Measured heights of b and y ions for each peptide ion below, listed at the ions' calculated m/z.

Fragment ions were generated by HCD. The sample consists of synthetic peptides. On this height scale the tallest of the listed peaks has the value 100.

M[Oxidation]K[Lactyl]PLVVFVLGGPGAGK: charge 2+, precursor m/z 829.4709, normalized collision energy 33
147.113	7	y1
204.134	5	y2
275.171	2	y3
348.159	62	b2
429.246	25	y5
445.212	10	b3
486.267	24	y6
543.289	47	y7
558.296	8	b4
656.373	33	y8
657.364	11	b5
755.441	15	y9
756.432	8	b6
902.509	37	y10
903.501	11	b7
1001.578	41	y11
1002.569	14	b8
1100.646	21	y12
1213.730	9	y13
1310.783	100	y14

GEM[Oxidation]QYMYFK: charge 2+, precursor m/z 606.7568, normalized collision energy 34
147.113	100	y1
187.071	32	b2
294.181	66	y2
457.245	52	y3
588.285	31	y4
751.348	36	y5
879.407	17	y6

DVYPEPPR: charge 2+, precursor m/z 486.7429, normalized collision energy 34
175.119	28	y1
215.103	22	b2
272.172	10	y2
298.164	39	y5^2+
369.224	92	y3
378.166	1	b3
379.695	5	y6^2+
498.267	11	y4
595.320	100	y5
758.383	22	y6

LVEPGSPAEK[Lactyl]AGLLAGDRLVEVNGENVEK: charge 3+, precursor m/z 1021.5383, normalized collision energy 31
147.113	13	y1
213.160	100	b2
276.155	14	y2
342.202	42	b3
375.224	3	y3
439.255	1	b4
489.267	10	y4
496.277	3	b5
583.309	18	b6
661.354	1	b13^2+
675.331	7	y6
693.373	7	y12^2+
779.397	9	y14^2+
789.374	7	y7
814.916	8	y15^2+
871.458	7	y16^2+
880.441	1	b9
888.442	10	y8
917.489	4	b18^2+
928.000	6	y17^2+
956.510	42	y18^2+
992.029	10	y19^2+
1017.485	5	y9
1088.086	2	b21^2+
1092.087	29	y20^2+
1116.553	1	y10
1156.608	13	y21^2+
1192.127	3	y22^2+
1194.642	1	b23^2+
1208.616	1	b12
1229.637	2	y11
1240.653	79	y23^2+
1284.169	13	y24^2+
1312.680	10	y25^2+
1361.206	75	y26^2+
1385.738	1	y12
1425.728	12	y27^2+
1458.751	1	b28^2+
1475.262	2	y28^2+
1557.787	1	y14
1833.970	1	b18
1912.013	1	y18
1983.051	1	y19

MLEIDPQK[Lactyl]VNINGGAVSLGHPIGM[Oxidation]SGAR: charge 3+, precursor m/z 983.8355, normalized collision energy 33
175.119	22	y1
245.132	80	b2
303.178	6	y3
374.174	98	b3
390.210	11	y4
471.235	7	y9^2+
487.258	9	b4
594.266	20	y6
599.803	8	y12^2+
602.285	14	b5
649.338	4	y13^2+
713.367	10	y15^2+
741.878	7	y16^2+
798.899	31	y17^2+
804.403	100	y8
855.441	9	y18^2+
912.463	37	y19^2+
941.462	15	y9
961.997	24	y20^2+
998.484	27	y10
1027.513	10	b8
1062.055	17	y21^2+
1111.568	13	y11
1126.084	6	y22^2+
1174.611	41	y23^2+
1198.600	27	y12
1232.124	10	y24^2+
1297.668	16	y13
1368.705	5	y14
1425.727	12	y15
1482.748	12	y16
1596.791	18	y17
1709.875	7	y18
1823.918	7	y19

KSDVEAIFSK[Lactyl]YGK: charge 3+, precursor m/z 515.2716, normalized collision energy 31
147.113	18	y1
166.084	4	b3^2+
204.134	22	y2
216.134	6	b2
280.140	9	b5^2+
284.160	26	y4^2+
315.658	1	b6^2+
327.676	1	y5^2+
331.161	8	b3
367.198	44	y3
372.200	1	b7^2+
401.211	40	y6^2+
430.230	14	b4
457.753	2	y7^2+
559.272	30	b5
567.314	25	y4
607.327	1	y10^2+
630.309	100	b6
654.346	70	y5
743.393	35	b7
801.414	80	y6
890.462	2	b8
914.498	1	y7
985.535	2	y8

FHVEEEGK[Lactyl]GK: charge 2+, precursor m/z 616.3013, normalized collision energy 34
147.113	5	y1
204.134	13	y2
285.135	100	b2
384.203	26	b3
404.250	7	y3
461.272	16	y4
513.246	3	b4
542.767	45	y9^2+
590.314	11	y5
642.288	2	b5
719.357	13	y6
771.331	2	b6
828.352	2	b7
848.400	39	y7
947.468	74	y8
1028.468	3	b8
1084.527	1	y9
1085.490	2	b9

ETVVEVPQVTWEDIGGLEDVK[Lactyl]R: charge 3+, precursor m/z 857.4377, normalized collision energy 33
175.119	11	y1
231.098	5	b2
330.166	12	b3
375.235	8	y2
416.232	1	y6^2+
429.234	9	b4
474.303	16	y3
529.796	1	y9^2+
558.277	16	b5
589.330	16	y4
657.345	10	b6
718.373	27	y5
744.870	1	y12^2+
754.398	1	b7
831.457	9	y6
882.457	4	b8
888.479	35	y7
945.500	100	y8
957.484	6	y16^2+
981.525	4	b9
1007.018	1	y17^2+
1058.584	19	y9
1071.539	1	y18^2+
1082.573	2	b10
1173.611	28	y10
1268.652	1	b11
1302.654	17	y11
1488.733	11	y12
1512.722	1	b13
1589.781	11	y13
1688.849	4	y14
1816.908	1	y15
1913.960	1	y16

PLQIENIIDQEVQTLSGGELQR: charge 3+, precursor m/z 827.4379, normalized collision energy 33
175.119	10	y1
211.144	6	b2
303.178	5	y2
330.177	1	y6^2+
339.203	27	b3
416.262	10	y3
430.235	1	y8^2+
452.287	12	b4
545.304	4	y4
581.329	14	b5
602.326	13	y5
659.347	50	y6
695.372	23	b6
746.379	100	y7
808.456	46	b7
859.463	39	y8
921.540	21	b8
960.511	48	y9
1036.567	13	b9
1071.556	12	y19^2+
1088.569	44	y10
1164.626	9	b10
1187.638	12	y11
1293.668	16	b11
1316.680	3	y12
1392.737	6	b12
1559.766	2	y14
1672.850	1	y15

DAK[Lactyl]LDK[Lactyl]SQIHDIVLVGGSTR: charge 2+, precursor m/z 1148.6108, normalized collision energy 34
175.119	12	y1
187.071	4	b2
276.167	4	y2
363.199	3	y3
387.187	100	b3
420.220	7	y4
477.242	81	y5
500.271	13	b4
576.310	36	y6
577.320	12	y11^2+
615.298	9	b5
689.394	48	y7
741.407	4	y14^2+
788.462	34	y8
815.415	11	b6
841.465	15	y15^2+
898.979	5	y16^2+
901.547	47	y9
902.447	7	b7
955.521	5	y17^2+
1016.573	46	y10
1030.505	4	b8
1055.579	5	y18^2+
1091.097	4	y19^2+
1143.589	6	b9
1153.632	89	y11
1266.716	36	y12
1280.648	7	b10
1394.775	15	y13
1395.675	11	b11
1481.807	41	y14
1508.759	7	b12
1607.828	10	b13
1681.923	14	y15
1720.912	5	b14
1796.950	19	y16
1819.980	3	b15
1910.034	7	y17

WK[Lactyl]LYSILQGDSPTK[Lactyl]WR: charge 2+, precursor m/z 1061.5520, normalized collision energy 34
175.119	52	y1
361.198	11	y2
387.203	98	b2
500.287	61	b3
561.314	11	y3
682.348	12	b11^2+
759.415	25	y5
846.447	100	y6
863.466	11	b6
961.474	16	y7
1018.495	72	y8
1146.554	49	y9
1259.638	89	y10
1372.722	26	y11
1459.754	54	y12
1460.742	42	b12
1622.817	31	y13
1735.901	38	y14

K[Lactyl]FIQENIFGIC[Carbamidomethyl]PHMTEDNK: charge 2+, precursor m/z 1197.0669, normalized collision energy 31
147.113	3	y1
261.156	30	y2
348.192	100	b2
376.183	10	y3
461.276	73	b3
505.225	14	y4
589.334	18	b4
606.273	23	y5
622.774	1	y10^2+
718.377	14	b5
737.313	30	y6
832.420	41	b6
874.372	10	y7
945.504	25	b7
966.933	1	y16^2+
971.425	56	y8
1009.479	4	b16^2+
1092.572	15	b8
1097.009	2	y18^2+
1149.594	12	b9
1262.678	4	b10
1301.561	10	y11

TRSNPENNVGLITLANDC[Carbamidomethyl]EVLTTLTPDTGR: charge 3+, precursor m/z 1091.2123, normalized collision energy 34
175.119	50	y1
333.188	75	y3
459.231	19	b4
545.268	100	y5
646.315	96	y6
759.400	26	y7
860.447	31	y8
913.412	23	b8
961.495	94	y9
1069.502	32	b10
1074.579	74	y10
1182.586	31	b11
1509.802	31	b14